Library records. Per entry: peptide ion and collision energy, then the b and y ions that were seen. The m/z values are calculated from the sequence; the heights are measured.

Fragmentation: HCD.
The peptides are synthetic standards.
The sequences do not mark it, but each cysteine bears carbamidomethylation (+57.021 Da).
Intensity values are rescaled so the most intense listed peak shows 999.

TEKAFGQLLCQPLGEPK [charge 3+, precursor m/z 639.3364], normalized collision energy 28
147.113 130 y(1)
187.108 22 y(3)^2
231.098 112 b(2)
244.166 449 y(2)
320.687 136 y(6)^2
381.693 171 b(7)^2
430.230 206 y(4)
438.235 233 b(8)^2
464.731 207 y(8)^2
494.777 101 b(9)^2
521.273 87 y(9)^2
543.314 39 y(5)
577.298 44 b(5)
634.320 104 b(6)
640.366 999 y(6)
762.378 466 b(7)
768.425 251 y(7)
836.922 97 b(15)^2
875.462 603 b(8)
928.456 968 y(8)
988.546 204 b(9)
1041.540 227 y(9)
1154.624 34 y(10)

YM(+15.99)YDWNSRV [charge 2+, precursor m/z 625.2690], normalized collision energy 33
274.187 20 y(2)
311.106 241 b(2)
361.219 55 y(3)
474.169 23 b(3)
475.262 132 y(4)
543.737 73 y(8)^2
589.196 15 b(4)
661.342 430 y(5)
776.369 365 y(6)
939.432 999 y(7)
1086.467 59 y(8)

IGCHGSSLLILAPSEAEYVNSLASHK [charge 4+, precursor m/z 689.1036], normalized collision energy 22
147.113 2 y(1)
171.113 1 b(2)
284.172 4 y(2)
321.682 2 y(6)^2
371.204 9 y(3)
378.704 2 y(7)^2
406.690 42 b(8)^2
442.241 7 y(4)
463.232 218 b(9)^2
468.202 2 b(4)
509.769 2 y(9)^2
511.251 214 y(14)^3
519.774 381 b(10)^2
534.930 69 y(15)^3
572.625 22 y(16)^3
576.316 277 b(11)^2
609.809 8 y(11)^2
610.320 39 y(17)^3
611.834 179 b(12)^2
642.357 6 y(6)
648.014 8 y(18)^3
660.361 3 b(13)^2
674.331 10 y(12)^2
699.288 12 b(7)
717.847 16 y(13)^2
756.400 15 y(7)
766.373 999 y(14)^2
801.892 415 y(15)^2
808.424 3 y(23)^3
812.372 88 b(8)
855.468 8 y(8)
858.434 351 y(16)^2
868.438 3 b(17)^2
914.976 100 y(17)^2
925.456 181 b(9)
971.518 14 y(18)^2
1018.532 8 y(9)
1038.540 97 b(10)
1147.574 4 y(10)
1151.624 13 b(11)
1218.611 3 y(11)
1222.661 16 b(12)

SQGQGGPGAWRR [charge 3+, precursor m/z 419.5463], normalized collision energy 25
175.119 17 y(1)
216.098 126 b(2)
259.153 1 y(3)^2
273.119 14 b(3)
294.672 1 y(4)^2
323.183 1 y(5)^2
331.220 1 y(2)
371.709 20 y(6)^2
400.220 25 y(7)^2
401.178 3 b(4)
428.730 152 y(8)^2
492.760 66 y(9)^2
517.299 2 y(3)
521.271 999 y(10)^2
585.300 13 y(11)^2
588.336 1 y(4)
645.358 1 y(5)
742.411 1 y(6)
856.454 1 y(8)

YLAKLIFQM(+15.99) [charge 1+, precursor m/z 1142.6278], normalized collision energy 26
166.053 5 y(1)
277.155 39 b(2)
294.112 40 y(2)
348.192 59 b(3)
441.180 78 y(3)
476.287 188 b(4)
554.264 46 y(4)
589.371 569 b(5)
667.348 123 y(5)
702.455 999 b(6)
795.443 141 y(6)
849.523 589 b(7)
866.480 127 y(7)
977.582 572 b(8)
979.565 8 y(8)

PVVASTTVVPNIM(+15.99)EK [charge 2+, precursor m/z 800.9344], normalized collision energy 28
147.113 35 y(1)
197.128 590 b(2)
276.155 21 y(2)
296.197 450 b(3)
367.234 347 b(4)
423.191 82 y(3)
454.266 146 b(5)
536.275 27 y(4)
555.314 62 b(6)
656.361 87 b(7)
702.874 33 y(13)^2
747.371 999 y(6)
755.430 84 b(8)
846.439 496 y(7)
854.498 140 b(9)
945.507 296 y(8)
1046.555 246 y(9)
1147.603 205 y(10)
1234.635 286 y(11)
1305.672 254 y(12)
1404.740 233 y(13)
1503.809 19 y(14)

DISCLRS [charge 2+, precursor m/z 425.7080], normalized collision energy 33
229.118 79 b(2)
262.151 52 y(2)
268.136 15 y(4)^2
373.187 11 b(6)^2
375.235 116 y(3)
535.266 414 y(4)
622.298 999 y(5)
745.366 24 b(6)

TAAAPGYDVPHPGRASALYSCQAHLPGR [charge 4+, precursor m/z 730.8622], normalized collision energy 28
173.092 570 b(2)
175.119 68 y(1)
244.129 999 b(3)
290.172 47 y(5)^2
315.166 212 b(4)
329.193 323 y(3)
442.277 76 y(4)
513.251 36 y(9)^2
579.336 129 y(5)
594.783 23 y(10)^2
614.313 99 y(17)^3
617.796 24 b(13)^2
650.373 88 y(6)
659.999 70 y(18)^3
692.350 330 y(19)^3
725.373 240 y(20)^3
730.359 24 y(13)^2
731.365 507 b(15)^2
763.715 128 y(21)^3
778.432 44 y(7)
818.069 80 y(22)^3
837.077 193 y(23)^3
869.428 932 y(24)^3
893.107 55 y(25)^3
916.786 29 y(26)^3
920.965 341 y(17)^2
938.463 69 y(8)
943.452 24 b(10)
989.495 90 y(18)^2
1025.495 74 y(9)
1038.021 897 y(19)^2
1087.555 125 y(20)^2
1145.069 80 y(21)^2
1188.558 53 y(10)
1226.601 26 y(22)^2
1255.111 40 y(23)^2

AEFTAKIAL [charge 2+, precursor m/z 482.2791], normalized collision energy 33
132.102 333 y(1)
201.087 999 b(2)
203.139 166 y(2)
308.705 18 y(6)^2
316.223 47 y(3)
348.155 62 b(3)
382.239 27 y(7)^2
444.318 235 y(4)
449.203 52 b(4)
515.355 370 y(5)
520.240 54 b(5)
616.403 375 y(6)
648.335 32 b(6)
761.419 118 b(7)
763.471 225 y(7)
832.456 60 b(8)

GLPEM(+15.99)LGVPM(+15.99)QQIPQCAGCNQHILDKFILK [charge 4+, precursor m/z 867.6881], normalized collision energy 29
147.113 29 y(1)
171.113 12 b(2)
260.197 38 y(2)
268.166 13 b(3)
373.281 21 y(3)
397.208 8 b(4)
520.349 20 y(4)
544.244 69 b(5)
648.444 49 y(5)
657.328 105 b(6)
681.349 264 y(17)^3
714.349 40 b(7)
719.043 19 y(18)^3
793.430 25 y(13)^2
813.417 243 b(8)
828.948 22 y(14)^2
876.555 31 y(7)
885.778 221 y(22)^3
908.964 90 y(15)^2
910.470 19 b(9)
1021.519 999 y(17)^2
1057.506 19 b(10)
1078.061 73 y(18)^2
1313.623 34 b(12)
1426.707 27 b(13)